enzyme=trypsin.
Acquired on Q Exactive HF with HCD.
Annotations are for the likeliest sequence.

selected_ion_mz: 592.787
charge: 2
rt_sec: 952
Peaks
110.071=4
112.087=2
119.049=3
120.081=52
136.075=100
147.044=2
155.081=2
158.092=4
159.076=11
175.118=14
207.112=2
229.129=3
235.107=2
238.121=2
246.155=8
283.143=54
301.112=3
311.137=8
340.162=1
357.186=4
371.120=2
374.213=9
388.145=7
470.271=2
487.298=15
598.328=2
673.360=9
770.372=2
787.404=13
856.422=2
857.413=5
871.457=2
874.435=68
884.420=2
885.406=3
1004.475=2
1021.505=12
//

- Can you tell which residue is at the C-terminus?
  It is arginine (R).

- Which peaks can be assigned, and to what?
  - y(1), 175.12
- y(2), 246.16
- y(3), 374.21
- y(4), 487.30
- y(5), 673.36
- y(6), 787.40
- y(7), 874.44
- y(8), 1021.51
- b(2), 311.14
- y(1)-NH3, 158.09
- y(2)-NH3, 229.13
- y(3)-NH3, 357.19
- y(4)-NH3, 470.27
- y(6)-NH3, 770.37
- y(7)-H2O, 856.42
- y(7)-NH3, 857.41
- y(8)-NH3, 1004.48
- a(2), 283.14
- int. FS-CO, 207.11
- int. FS, 235.11
- int. NE(+57.02), 301.11
- int. SNE(+57.02), 388.15
- imm(R-NH3), 112.09
- imm(F), 120.08
- imm(Y), 136.08

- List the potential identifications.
  YFSNE(+57.02)LQAR (0.90)

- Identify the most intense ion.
  The ion observed at m/z 136.075 is imm(Y). It represents the immonium ion of tyrosine.

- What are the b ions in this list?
  b2.

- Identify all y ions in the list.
  y1, y2, y3, y4, y5, y6, y7 and y8.

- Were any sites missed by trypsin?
  No.